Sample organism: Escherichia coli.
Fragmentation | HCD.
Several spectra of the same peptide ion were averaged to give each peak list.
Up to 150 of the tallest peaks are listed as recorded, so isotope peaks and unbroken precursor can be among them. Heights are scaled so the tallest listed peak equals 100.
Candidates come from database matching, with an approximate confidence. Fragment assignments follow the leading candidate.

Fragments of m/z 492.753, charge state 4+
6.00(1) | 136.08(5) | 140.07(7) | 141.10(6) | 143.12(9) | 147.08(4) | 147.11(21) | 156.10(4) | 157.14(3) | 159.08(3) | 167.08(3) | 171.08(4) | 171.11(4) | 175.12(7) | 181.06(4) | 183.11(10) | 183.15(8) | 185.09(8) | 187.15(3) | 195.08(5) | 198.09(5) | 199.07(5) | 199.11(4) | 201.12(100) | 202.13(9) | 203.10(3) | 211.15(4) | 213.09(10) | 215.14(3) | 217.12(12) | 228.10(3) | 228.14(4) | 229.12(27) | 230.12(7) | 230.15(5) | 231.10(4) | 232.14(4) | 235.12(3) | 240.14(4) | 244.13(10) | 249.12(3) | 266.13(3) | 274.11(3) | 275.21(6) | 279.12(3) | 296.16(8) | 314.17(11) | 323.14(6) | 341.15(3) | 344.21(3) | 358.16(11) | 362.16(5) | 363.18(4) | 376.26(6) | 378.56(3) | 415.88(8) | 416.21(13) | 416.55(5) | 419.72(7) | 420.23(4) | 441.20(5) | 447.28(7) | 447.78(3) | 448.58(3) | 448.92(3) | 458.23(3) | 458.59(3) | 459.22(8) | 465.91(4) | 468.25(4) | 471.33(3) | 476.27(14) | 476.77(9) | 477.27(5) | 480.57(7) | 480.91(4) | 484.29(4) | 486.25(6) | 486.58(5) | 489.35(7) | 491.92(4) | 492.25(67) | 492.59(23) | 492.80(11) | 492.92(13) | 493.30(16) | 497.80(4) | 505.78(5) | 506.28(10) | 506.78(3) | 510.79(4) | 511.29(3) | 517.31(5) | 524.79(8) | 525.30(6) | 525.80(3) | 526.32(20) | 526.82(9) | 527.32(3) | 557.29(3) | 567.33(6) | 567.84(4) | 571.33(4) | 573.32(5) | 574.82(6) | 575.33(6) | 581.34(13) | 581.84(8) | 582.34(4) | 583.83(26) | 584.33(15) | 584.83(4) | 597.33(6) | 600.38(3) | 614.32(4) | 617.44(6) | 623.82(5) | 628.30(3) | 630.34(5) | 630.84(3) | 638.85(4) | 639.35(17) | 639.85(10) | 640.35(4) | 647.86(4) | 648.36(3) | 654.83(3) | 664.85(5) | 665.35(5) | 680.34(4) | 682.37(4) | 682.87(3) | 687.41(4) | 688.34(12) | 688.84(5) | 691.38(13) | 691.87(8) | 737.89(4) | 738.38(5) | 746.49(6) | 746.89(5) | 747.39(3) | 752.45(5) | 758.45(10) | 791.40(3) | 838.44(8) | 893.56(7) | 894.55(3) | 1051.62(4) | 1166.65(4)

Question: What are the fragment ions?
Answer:
147.11	y_1
275.21	y_2
376.26	y_3
489.35	y_4
617.44	y_5
746.49	y_6
893.56	y_7
447.28	y_7++
497.80	y_8++
1051.62	y_9
526.32	y_9++
1166.65	y_10
583.83	y_10++
647.86	y_11++
691.38	y_12++
229.12	b_2
358.16	b_3
459.22	b_4
471.33	y_4-H2O
517.31	y_9-H2O++
574.82	y_10-H2O++
638.85	y_11-H2O++
639.35	y_11-NH3++
682.37	y_12-H2O++
746.89	y_13-NH3++
441.20	b_4-H2O
201.12	a_2
159.08	int. GT
187.15	int. LT-CO
203.10	int. ET-CO
213.09	int. ET-H2O
215.14	int. LT
230.12	int. TQ
230.15	int. TK
231.10	int. ET
249.12	int. TF
274.11	int. DGT
202.13	a_2 iso1
447.78	y_7++ iso1
526.82	y_9++ iso1
527.32	y_9++ iso2
575.33	y_10-H2O++ iso1
584.33	y_10++ iso1
584.83	y_10++ iso2
639.85	y_11-NH3++ iso1
640.35	y_11-NH3++ iso2
648.36	y_11++ iso1
682.87	y_12-H2O++ iso1
691.87	y_12++ iso1
747.39	y_13-NH3++ iso1
894.55	y_7 iso1

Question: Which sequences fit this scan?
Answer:
- DLETQSQDGTFEKLTKK: 99%

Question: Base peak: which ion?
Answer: That's a_2 at m/z 201.12, in other words the first 2 residues (DL), charge 1+, minus CO.

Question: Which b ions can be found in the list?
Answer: b2, b3 and b4.

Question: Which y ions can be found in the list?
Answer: y1, y2, y3, y4, y5, y6, y7, y8, y9, y10, y11 and y12.

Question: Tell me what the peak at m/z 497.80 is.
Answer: m/z 497.80 is labelled y_8++, which refers to the last 8 residues (TFEKLTKK), charge 2+.